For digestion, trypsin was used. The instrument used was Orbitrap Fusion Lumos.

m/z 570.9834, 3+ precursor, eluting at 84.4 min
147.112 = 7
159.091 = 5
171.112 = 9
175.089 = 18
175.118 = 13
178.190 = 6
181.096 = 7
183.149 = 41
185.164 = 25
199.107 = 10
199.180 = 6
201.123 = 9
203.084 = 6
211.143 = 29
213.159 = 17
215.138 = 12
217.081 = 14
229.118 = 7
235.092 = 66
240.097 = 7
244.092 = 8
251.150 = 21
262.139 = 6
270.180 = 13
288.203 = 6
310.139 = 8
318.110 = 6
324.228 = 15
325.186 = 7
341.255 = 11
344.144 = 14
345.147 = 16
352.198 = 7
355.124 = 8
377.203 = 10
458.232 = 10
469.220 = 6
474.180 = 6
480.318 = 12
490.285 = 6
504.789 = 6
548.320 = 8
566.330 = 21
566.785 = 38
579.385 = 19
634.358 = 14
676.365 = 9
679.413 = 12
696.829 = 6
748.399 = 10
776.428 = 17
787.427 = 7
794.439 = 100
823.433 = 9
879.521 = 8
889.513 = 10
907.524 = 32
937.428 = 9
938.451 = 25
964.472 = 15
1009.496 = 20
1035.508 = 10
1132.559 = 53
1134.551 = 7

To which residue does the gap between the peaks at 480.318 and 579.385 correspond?
Subtraction gives 99.067, which matches the residue mass of valine (V) (99.068).

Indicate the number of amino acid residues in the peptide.
A total of 16 residues.

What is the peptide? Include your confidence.
PLLVGVPASENPFKDK
Probability: 0.99

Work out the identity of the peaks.
y1 (147.11); a2 (183.15); b2 (211.14); y2 (262.14); internal-LVG (270.18); b3 (324.23); internal-GVPA (325.19); b5 (480.32); y10++ (566.79); b6 (579.39); y5 (634.36); y6 (748.40); y8 (964.47); y9 (1035.51); y10 (1132.56)